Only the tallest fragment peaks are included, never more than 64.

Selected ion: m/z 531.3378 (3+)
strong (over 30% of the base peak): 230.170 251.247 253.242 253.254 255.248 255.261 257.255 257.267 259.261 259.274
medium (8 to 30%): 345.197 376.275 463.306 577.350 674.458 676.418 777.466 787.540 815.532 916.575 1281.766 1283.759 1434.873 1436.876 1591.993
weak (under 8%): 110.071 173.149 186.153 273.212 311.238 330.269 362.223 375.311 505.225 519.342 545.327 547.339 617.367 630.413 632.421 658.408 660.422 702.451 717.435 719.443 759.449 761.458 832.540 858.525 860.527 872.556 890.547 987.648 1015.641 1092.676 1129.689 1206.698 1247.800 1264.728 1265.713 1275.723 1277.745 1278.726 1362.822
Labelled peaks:
* 230.170 = intact tag
* 345.197 = b1
* 376.275 = y1
* 463.306 = y2
* 577.350 = y3
* 658.408 = y4-H2O
* 674.458 = a2
* 676.418 = y4
* 702.451 = b2
* 759.449 = y5-H2O
* 777.466 = y5
* 787.540 = a3
* 815.532 = b3
* 890.547 = y6
* 916.575 = b4
* 1015.641 = b5
* 1129.689 = b6
* 1247.800 = y7
* 1591.993 = precursor
Leading candidate: [TMT6plex]-DK[TMT6plex]ITVNSK[TMT6plex]
Certainty: 99%
PTMs: a TMT 6/10/11-plex tag on the N-terminus, a TMT 6/10/11-plex tag on K2 and a TMT 6/10/11-plex tag on K8; Theoretical neutral mass: 1590.9913 Da; Precursor mass error: +0.1 ppm; Explained intensity: 22%; Bonds covered: 7 of 7; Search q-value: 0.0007

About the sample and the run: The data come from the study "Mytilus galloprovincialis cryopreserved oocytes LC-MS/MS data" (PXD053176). The material is from Mytilus galloprovincialis. Sample conditions: material: oocytes; multiplexed conditions: seawater control, DMSO 1.5 M, ethylene glycol 1.5 M, each cryoprotectant with flash freezing or monitored slow freezing; fraction: 5. The digest was prepared with trypsin. Which instrument? LTQ Orbitrap Elite.